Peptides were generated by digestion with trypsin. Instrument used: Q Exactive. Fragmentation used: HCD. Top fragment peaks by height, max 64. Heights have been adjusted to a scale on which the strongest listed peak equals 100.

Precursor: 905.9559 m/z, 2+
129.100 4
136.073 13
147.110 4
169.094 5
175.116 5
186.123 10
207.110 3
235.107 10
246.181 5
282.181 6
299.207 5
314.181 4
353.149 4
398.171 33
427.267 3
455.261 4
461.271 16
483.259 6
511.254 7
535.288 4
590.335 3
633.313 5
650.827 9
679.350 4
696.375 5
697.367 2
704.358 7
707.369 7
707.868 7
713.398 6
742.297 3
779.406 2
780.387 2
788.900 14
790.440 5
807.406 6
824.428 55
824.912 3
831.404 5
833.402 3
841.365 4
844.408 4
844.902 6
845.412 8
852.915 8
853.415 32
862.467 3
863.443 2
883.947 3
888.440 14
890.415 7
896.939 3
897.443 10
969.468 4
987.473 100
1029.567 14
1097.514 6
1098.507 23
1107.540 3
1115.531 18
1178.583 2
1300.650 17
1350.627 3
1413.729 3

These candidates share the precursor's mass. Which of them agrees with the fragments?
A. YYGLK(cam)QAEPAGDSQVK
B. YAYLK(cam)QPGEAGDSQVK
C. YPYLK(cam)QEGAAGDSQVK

Result: B, YAYLK(cam)QPGEAGDSQVK. How many b and y ions does each candidate match? 9 for A, 22 for B and 9 for C.

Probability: 90%
Fragment assignments: 987.473 = y10 | 824.428 = b6 | 398.171 = b3 | 1098.507 = y11-NH3 | 1115.531 = y11 | 1300.650 = y12 | 461.271 = y4 | 788.900 = y14(2+) | 136.073 = imm Y | 235.107 = b2 | 897.443 = parent-NH3(2+) | 650.827 = y12(2+) | 511.254 = b4 | 704.358 = y7 | 707.868 = y13(2+)+i | 890.415 = y9 | 707.369 = y13(2+) | 483.259 = a4 | 807.406 = b6-NH3 | 1097.514 = y11-H2O | 696.375 = b5 | 633.313 = y6 | 246.181 = y2 | 299.207 = int(LK(cam)) | 679.350 = b5-NH3 | 969.468 = y10-H2O | 314.181 = int(K(cam)Q) | 147.110 = y1 | 207.110 = a2 | 1350.627 = b12 | 427.267 = int(LK(cam)Q) | 1413.729 = y13 | 833.402 = y8 | 1107.540 = b9 | 896.939 = parent-H2O(2+) | 780.387 = y14-NH3(2+) | 1178.583 = b10